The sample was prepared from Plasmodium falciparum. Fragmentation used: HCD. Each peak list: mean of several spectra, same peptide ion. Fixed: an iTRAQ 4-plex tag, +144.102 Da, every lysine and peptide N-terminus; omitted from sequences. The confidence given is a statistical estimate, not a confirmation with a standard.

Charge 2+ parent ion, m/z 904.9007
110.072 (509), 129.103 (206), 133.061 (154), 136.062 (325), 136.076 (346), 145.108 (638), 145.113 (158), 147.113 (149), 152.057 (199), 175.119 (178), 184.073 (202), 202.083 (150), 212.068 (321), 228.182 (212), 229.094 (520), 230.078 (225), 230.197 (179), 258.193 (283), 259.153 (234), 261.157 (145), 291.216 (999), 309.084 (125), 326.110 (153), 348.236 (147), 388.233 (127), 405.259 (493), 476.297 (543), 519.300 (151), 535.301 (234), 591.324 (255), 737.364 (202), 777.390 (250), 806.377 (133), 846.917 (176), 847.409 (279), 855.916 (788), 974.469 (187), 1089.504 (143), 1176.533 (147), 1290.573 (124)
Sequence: LYNSDS[+79.9663]QGEDANK
ID confidence: 0.99
Formula: C66[13C]6H114N19[15N]2O31P
Calculated monoisotopic mass: 1807.7869 Da
Backbone bonds with an ion: 8 of 12
Annotation: 291.216 y1; 405.259 y2; 476.297 y3; 591.324 y4; 777.390 y6; 258.193 b1; 535.301 b3; 737.364 b5; 388.233 y2-NH3; 974.469 y8-H3PO4; 1089.504 y9-H3PO4; 1176.533 y10-H3PO4; 1290.573 y11-H3PO4; 806.377 b6-H3PO4; 230.197 a1; 855.916 p-H3PO4²⁺; 184.073 internal NS-H2O; 202.083 internal NS; 136.076 imm. Y; 145.108 cleaved tag